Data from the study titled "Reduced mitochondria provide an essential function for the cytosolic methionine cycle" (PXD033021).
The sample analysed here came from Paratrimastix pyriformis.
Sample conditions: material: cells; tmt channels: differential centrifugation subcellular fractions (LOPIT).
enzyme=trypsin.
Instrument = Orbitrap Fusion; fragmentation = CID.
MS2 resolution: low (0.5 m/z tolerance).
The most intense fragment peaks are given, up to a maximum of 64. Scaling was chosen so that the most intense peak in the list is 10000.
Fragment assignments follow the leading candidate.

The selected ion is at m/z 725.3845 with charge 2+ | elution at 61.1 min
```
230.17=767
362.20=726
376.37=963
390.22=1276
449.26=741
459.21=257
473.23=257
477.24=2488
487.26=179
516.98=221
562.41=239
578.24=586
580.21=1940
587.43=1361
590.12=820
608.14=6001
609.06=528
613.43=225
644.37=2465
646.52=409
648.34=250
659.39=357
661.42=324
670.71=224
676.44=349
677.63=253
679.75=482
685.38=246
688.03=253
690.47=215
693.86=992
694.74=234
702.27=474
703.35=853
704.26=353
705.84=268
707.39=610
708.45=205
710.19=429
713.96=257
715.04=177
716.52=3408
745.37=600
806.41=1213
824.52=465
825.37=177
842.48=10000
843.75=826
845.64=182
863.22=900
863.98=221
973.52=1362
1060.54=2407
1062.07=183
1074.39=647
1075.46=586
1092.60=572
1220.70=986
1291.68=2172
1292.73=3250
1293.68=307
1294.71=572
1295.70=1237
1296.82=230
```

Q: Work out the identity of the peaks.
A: [(362.20, "a1"), (376.37, "y1"), (390.22, "b1"), (449.26, "a2"), (459.21, "b2-H2O"), (473.23, "y2-NH3"), (477.24, "b2"), (580.21, "a3"), (587.43, "y3"), (590.12, "b3-H2O"), (608.14, "b3"), (609.06, "b3 M+1"), (644.37, "y4"), (716.52, "parent-H2O²⁺"), (745.37, "y5"), (806.41, "b5"), (824.52, "y6-H2O"), (842.48, "y6"), (973.52, "y7"), (1060.54, "y8"), (1074.39, "b8")]

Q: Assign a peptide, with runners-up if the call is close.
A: (tmt)-C(cam)SMPTGPNK(tmt)
ID confidence: 0.99